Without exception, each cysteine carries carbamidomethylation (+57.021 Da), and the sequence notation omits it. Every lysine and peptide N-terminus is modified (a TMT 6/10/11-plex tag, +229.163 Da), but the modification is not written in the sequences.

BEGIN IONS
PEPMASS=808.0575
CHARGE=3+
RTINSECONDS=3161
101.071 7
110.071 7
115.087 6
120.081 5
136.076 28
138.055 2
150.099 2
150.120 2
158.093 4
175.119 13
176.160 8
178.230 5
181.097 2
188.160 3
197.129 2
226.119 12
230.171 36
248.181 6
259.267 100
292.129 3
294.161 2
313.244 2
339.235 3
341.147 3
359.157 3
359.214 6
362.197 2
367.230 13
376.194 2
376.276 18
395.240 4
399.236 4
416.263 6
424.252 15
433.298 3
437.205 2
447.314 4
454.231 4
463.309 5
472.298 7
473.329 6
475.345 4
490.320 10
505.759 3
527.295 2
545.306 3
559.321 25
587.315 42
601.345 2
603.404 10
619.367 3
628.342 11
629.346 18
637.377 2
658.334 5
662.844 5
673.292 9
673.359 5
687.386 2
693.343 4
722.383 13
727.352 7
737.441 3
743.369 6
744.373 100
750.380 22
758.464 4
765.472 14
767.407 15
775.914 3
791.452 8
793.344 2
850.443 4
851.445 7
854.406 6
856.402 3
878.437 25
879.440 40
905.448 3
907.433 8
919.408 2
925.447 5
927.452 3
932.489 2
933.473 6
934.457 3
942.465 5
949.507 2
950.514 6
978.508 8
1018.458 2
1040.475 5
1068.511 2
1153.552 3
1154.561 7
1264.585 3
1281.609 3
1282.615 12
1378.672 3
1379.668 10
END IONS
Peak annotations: {"175.119": "y1", "416.263": "y3", "545.306": "y4", "367.230": "b1", "424.252": "b2", "587.315": "b3", "294.161": "b3 2+", "750.380": "b4", "878.437": "b5", "158.093": "y1-NH3", "399.236": "y3-NH3", "527.295": "y4-H2O", "658.334": "y5-H2O", "743.369": "b11-NH3 2+", "339.235": "a1", "559.321": "a3", "722.383": "a4", "850.443": "a5", "454.231": "int(QVPQ[+0.9840])", "101.071": "imm(Q)", "110.071": "imm(H)", "136.076": "imm(Y)", "230.171": "cleaved tag"}
Possible sequences:
#1 HGYYQVPQ[+0.9840]LDAQ[+0.9840]DMEQLR | 0.25
#2 HGYYQVPQLDAQ[+0.9840]DMEQLR with an M+1 precursor | 0.20
#3 HGYYQVPQ[+0.9840]LDAQDMEQLR with an M+1 precursor | 0.10
#4 none of these | 0.45

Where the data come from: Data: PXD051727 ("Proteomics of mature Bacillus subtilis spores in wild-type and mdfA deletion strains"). Species: Bacillus subtilis PY79. enzyme=trypsin. Which instrument? Orbitrap Fusion.